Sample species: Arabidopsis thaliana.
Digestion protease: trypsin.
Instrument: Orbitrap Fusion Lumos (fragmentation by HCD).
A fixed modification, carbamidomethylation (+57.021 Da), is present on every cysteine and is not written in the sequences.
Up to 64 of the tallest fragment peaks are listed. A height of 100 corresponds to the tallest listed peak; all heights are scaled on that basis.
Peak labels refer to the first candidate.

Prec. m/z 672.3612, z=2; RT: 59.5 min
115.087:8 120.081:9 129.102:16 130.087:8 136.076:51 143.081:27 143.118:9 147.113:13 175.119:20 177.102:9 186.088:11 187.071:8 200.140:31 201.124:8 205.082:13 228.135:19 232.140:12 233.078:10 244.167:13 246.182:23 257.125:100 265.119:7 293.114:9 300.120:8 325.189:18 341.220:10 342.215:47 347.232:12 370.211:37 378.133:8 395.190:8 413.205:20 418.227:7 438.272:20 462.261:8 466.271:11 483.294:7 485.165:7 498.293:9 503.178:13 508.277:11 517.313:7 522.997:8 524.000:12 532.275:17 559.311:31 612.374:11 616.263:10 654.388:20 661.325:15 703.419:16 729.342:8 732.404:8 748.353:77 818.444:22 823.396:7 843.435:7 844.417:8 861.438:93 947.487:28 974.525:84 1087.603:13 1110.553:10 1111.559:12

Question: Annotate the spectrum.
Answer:
a2: 115.087
y1-18: 129.102
y1-17: 130.087
b2: 143.081
y1: 147.113
internal-AN: 186.088
internal-NI-28: 200.140
internal-LS: 201.124
internal-NI: 228.135
y2: 246.182
b3: 257.125
internal-NIL: 341.220
a4: 342.215
b4: 370.211
y4: 418.227
b5-17: 466.271
b5: 483.294
y5: 532.275
y6: 661.325
y7: 748.353
y8-18: 843.435
y8-17: 844.417
y8: 861.438
y9: 974.525
y10: 1087.603

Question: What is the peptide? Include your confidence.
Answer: AANILLSENGDVK
Confidence in the match: 99%

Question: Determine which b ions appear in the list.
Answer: b2, b3, b4 and b5.

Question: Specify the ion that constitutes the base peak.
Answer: The annotation at m/z 257.125 is b3, which stands for the first 3 residues (AAN), charge 1+.